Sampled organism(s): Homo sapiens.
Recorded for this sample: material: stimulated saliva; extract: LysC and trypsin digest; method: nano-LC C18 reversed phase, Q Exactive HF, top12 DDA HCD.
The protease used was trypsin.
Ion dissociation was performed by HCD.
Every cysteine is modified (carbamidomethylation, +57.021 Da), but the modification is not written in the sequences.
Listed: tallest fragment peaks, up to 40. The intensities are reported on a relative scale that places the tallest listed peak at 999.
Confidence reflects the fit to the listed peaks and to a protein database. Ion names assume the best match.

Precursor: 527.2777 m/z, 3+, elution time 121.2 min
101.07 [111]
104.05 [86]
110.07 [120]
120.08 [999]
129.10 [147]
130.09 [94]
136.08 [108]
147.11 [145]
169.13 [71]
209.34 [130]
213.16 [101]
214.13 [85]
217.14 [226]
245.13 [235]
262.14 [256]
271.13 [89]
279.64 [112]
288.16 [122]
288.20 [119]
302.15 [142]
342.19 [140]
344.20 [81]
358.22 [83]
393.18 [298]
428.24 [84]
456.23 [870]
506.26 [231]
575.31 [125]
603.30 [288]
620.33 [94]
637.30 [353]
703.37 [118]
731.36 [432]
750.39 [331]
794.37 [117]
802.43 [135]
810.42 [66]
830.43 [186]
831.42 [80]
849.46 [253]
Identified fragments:
y1 +K 147.11
y2 +N[Deamidated] 262.14
y3 +M 393.18
y4 +I 506.26
y5 +M 637.30
y6 +L 750.39
y7 +V 849.46
b2 +RG 214.13
b3 +Q 342.19
b4 +N 456.23
b5 +F 603.30
b5++ 302.15
b6 +Q 731.36
b7 +V 830.43
y1-H2O 129.10
y1-NH3 130.09
a4 428.24
a5 575.31
a6 703.37
a7 802.43
int VL 213.16
int LM-CO 217.14
int LM 245.13
int VLM 344.20
int LMI 358.22
Q immonium 101.07
M immonium 104.05
F immonium 120.08
Likeliest peptide: RGQNFQVLMIMN[Deamidated]K (99%)
Error: +6.5 ppm
Share of listed intensity explained: 84%
Species: Homo sapiens
Neutral mass: 1578.811 Da